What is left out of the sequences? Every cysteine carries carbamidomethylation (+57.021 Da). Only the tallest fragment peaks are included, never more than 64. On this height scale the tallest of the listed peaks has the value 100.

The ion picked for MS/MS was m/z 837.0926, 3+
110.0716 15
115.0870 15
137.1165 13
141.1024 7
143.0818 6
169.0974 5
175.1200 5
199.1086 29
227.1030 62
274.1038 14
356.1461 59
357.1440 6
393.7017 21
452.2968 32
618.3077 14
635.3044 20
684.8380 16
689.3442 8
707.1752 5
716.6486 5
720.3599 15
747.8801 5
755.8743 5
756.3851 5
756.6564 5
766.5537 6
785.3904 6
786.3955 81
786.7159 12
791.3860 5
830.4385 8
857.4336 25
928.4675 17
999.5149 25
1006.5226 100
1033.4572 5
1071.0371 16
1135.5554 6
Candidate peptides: {"AAPEEPQQR(+10.01)PPEAVAAAPAGTTSSR(+10.01)": 0.90}
Mods: a heavy SILAC label on R9 and a heavy SILAC label on R25
Formula: C92[13C]12H169N25[15N]8O38
Monoisotopic mass: 2508.2472 Da
Precursor mass error: +3.5 ppm
Explained intensity: 72%
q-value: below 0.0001
Neutral mass: 2508.256 Da
Order not shown by the fragments: P6-V14, G20-R25
Annotated peaks: a2 = 115.0870 | int(AP-CO) = 141.1024 | b2 = 143.0818 | int(AP) = 169.0974 | int(PE-CO) = 199.1086 | int(PE) = 227.1030 | int(PEE) = 356.1461 | y8++ = 393.7017 | y6 = 618.3077 | y7 = 689.3442 | b14++ = 755.8743 | y8 = 786.3955 | b15++ = 791.3860 | y9 = 857.4336 | y10 = 928.4675 | y11 = 999.5149 | y20++ = 1006.5226 | y21++ = 1071.0371 | y22++ = 1135.5554

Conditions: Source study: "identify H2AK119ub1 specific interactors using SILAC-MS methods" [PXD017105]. Sample species: Homo sapiens. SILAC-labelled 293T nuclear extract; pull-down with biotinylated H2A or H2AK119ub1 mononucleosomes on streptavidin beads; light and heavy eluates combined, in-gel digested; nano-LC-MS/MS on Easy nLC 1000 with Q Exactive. Sample details: strain: HEK293T; material: nuclear extract pull-down; extract: mononucleosome pull-down, in-gel digest; bait: H2AK119ub1 mononucleosome and unmodified H2A mononucleosome mixed. Digestion of the proteins employed trypsin. Instrument: Q Exactive (fragmentation by HCD).